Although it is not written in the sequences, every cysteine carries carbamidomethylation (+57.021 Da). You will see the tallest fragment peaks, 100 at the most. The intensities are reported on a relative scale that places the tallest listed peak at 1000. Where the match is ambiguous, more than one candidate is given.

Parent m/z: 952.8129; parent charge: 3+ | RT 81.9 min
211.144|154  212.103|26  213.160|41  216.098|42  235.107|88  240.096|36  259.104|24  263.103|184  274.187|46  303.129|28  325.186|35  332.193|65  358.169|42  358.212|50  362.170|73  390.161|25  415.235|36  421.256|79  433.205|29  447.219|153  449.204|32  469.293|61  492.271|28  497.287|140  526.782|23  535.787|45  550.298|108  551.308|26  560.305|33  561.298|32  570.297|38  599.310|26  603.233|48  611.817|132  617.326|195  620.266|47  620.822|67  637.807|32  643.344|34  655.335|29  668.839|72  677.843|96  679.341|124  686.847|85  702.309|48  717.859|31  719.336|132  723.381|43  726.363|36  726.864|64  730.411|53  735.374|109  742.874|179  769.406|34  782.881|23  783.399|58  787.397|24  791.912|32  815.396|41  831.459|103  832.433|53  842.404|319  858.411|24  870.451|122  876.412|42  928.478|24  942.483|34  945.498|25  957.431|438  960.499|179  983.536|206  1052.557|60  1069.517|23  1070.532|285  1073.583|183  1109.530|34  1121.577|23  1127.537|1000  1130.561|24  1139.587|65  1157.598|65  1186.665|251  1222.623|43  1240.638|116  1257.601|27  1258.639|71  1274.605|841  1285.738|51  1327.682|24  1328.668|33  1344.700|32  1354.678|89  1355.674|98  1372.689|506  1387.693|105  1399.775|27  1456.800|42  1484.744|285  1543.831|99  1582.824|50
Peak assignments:
PL internal: 211.14
NP internal: 212.10
b2: 213.16
TN internal: 216.10
y2: 274.19
STN internal: 303.13
NPL internal: 325.19
PLF internal: 358.21
SSTN internal: 390.16
PLFG internal: 415.24
y3: 421.26
FGLD internal: 433.21
GLDY internal: 449.20
a4: 469.29
b8 2+: 492.27
b4: 497.29
b9-H2O 2+: 526.78
b9 2+: 535.79
y4: 550.30
b10-H2O 2+: 570.30
b11-H2O 2+: 620.82
y10 2+: 637.81
PLFGLD internal: 643.34
b12-H2O 2+: 677.84
y5: 679.34
b12 2+: 686.85
b6: 723.38
b13-H2O 2+: 726.36
b13-NH3 2+: 726.86
b13 2+: 735.37
y12 2+: 742.87
b14-NH3 2+: 783.40
b14 2+: 791.91
y6: 842.40
b7: 870.45
y7: 957.43
b8: 983.54
b9-H2O: 1052.56
y9-H2O: 1109.53
y9: 1127.54
b10-H2O: 1139.59
b10: 1157.60
b11-H2O: 1240.64
b11: 1258.64
y10: 1274.61
a12: 1344.70
b12-H2O: 1354.68
b12-NH3: 1355.67
b12: 1372.69
y11: 1387.69
y12: 1484.74
b14: 1582.82
Suggested sequence: IVFHPEFLSSTNPLFGLDYEEFVR
Estimated confidence: 99%
PTMs: none; Molecular formula: C136H194N30O38; Calculated monoisotopic mass: 2855.4170 Da; Precursor mass error: -0.1 ppm; Intensity explained: 66%; Cleavages seen: 18 of 23; Source protein: Glycogen [starch] synthase (PSYICH_LOCUS8756, A0A9P0GFC7); Protein's organism: Psylliodes chrysocephalus

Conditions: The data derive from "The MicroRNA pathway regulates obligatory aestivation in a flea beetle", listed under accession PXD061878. Sample source (organism): Psylliodes chrysocephalus. Sample conditions: material: whole body, adult females (pool of 4). Peptides were generated by digestion with trypsin. Run on Q Exactive, fragmented with HCD.